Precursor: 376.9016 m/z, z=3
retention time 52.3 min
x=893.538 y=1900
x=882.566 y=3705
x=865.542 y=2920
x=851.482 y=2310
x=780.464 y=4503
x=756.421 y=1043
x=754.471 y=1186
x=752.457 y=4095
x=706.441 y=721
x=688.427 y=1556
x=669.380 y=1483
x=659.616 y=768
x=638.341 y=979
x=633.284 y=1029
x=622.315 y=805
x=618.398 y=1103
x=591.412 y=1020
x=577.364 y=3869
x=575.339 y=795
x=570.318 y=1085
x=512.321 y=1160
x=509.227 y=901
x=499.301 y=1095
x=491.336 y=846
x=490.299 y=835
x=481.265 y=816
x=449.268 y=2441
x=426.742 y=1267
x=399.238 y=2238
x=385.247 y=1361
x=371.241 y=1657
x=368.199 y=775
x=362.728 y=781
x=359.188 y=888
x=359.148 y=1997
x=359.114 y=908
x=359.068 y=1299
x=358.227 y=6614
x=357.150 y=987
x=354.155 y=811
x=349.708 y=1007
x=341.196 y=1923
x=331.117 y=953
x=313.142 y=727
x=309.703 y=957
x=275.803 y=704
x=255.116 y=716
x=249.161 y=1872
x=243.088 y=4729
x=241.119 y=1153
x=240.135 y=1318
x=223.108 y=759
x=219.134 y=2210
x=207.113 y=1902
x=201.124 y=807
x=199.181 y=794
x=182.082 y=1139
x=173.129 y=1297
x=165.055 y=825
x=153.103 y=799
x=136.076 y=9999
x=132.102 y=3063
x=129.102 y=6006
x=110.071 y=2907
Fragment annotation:
132.102 → y1
219.134 → y2
362.728 → y6(2+)
349.708 → b5(2+)
399.238 → b6(2+)
499.301 → b8(2+)
201.124 → y2-18
706.441 → y6-18
341.196 → b5-17(2+)
893.538 → b7-17
490.299 → b8-18(2+)
570.318 → YLHR internal
110.071 → imm(H)
136.076 → imm(Y)
Top candidate: KYLHRVISL (secure, 99%)
PTMs: none
Matched intensity: 27%
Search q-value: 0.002
From protein: ABC-type oligopeptide transporter ABCB9 (ABCB9, Q9NP78)
Residues: 576-584
Organism: Homo sapiens
Precursor neutral mass: 1127.683 Da

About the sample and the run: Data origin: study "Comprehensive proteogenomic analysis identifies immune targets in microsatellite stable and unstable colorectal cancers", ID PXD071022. This sample is of Homo sapiens origin. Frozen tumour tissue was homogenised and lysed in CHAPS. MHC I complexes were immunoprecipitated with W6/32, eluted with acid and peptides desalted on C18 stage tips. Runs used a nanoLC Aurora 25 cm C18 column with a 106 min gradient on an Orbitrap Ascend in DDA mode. Conditions of this sample: material: primary tumor tissue (large intestine); clinical group: colorectal adenocarcinoma; extract: HLA class I peptides (W6/32 immunoprecipitation). These peptides were analyzed without prior protease digestion. Acquisition instrument: Orbitrap Ascend.